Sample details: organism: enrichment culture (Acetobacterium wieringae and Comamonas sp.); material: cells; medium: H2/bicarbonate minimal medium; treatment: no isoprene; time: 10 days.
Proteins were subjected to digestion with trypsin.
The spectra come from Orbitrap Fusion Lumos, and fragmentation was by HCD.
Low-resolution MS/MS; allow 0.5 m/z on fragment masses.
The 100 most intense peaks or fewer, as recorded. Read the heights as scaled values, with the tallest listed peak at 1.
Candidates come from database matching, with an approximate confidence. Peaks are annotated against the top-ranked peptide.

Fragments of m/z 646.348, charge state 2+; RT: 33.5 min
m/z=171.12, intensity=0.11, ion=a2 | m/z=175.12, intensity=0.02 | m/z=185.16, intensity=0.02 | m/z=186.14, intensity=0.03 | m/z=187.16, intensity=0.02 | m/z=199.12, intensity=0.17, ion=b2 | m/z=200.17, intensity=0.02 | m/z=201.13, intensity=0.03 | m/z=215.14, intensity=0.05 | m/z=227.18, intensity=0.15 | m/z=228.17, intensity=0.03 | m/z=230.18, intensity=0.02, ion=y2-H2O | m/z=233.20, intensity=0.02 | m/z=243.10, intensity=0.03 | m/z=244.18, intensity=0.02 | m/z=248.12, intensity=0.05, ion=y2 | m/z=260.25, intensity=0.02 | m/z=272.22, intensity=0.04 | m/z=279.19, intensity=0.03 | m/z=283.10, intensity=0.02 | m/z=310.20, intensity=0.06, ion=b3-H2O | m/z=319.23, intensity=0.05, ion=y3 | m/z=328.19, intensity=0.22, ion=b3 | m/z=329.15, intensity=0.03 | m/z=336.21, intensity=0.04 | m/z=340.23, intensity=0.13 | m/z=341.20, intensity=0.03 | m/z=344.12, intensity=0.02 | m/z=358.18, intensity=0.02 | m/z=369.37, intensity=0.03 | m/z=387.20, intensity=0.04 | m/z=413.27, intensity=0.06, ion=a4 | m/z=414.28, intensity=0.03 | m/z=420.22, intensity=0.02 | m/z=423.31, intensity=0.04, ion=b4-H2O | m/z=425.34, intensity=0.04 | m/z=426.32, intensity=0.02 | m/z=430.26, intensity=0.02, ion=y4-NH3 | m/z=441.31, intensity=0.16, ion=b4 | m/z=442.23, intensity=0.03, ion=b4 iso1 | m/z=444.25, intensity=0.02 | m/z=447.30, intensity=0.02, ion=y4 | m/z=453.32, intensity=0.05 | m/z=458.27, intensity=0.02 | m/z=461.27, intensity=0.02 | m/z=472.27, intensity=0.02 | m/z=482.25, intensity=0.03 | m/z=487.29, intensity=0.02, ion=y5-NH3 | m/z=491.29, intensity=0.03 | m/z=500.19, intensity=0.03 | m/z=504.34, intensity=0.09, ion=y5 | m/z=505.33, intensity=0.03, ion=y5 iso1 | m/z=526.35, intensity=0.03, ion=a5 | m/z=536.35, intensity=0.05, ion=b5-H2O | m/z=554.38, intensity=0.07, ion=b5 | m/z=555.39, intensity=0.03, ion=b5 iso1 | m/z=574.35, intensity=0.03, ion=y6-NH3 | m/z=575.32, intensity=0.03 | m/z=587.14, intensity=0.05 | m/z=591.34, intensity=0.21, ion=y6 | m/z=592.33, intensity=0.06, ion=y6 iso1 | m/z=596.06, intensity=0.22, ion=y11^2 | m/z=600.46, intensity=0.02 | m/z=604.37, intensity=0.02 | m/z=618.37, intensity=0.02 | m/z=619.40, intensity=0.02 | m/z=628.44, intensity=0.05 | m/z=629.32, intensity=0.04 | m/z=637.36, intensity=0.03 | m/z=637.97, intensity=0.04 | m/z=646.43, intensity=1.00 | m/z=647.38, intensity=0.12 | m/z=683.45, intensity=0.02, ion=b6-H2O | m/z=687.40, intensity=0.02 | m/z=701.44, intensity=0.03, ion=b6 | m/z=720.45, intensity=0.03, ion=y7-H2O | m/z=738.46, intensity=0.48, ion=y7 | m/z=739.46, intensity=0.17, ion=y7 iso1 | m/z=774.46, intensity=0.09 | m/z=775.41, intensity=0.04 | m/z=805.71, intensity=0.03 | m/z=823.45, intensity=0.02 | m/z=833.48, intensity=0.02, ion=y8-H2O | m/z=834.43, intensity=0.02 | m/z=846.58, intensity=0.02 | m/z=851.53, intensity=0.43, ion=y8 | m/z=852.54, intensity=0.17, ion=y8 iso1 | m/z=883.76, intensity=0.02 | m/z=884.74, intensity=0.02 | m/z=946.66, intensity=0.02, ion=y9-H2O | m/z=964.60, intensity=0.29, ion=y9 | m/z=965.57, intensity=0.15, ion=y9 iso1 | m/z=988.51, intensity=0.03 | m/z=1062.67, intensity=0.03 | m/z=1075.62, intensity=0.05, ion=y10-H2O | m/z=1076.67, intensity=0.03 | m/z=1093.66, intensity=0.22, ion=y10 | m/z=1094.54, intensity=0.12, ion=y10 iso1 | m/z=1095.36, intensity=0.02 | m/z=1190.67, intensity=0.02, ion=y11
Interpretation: TPELLFSGQATK (0.99)
Modifications: none
Chemical formula: C58H94N14O19
Theoretical neutral mass: 1290.6820 Da
Cleavages seen: 10 of 11
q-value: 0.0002
Stretches of unproven order: T11-K12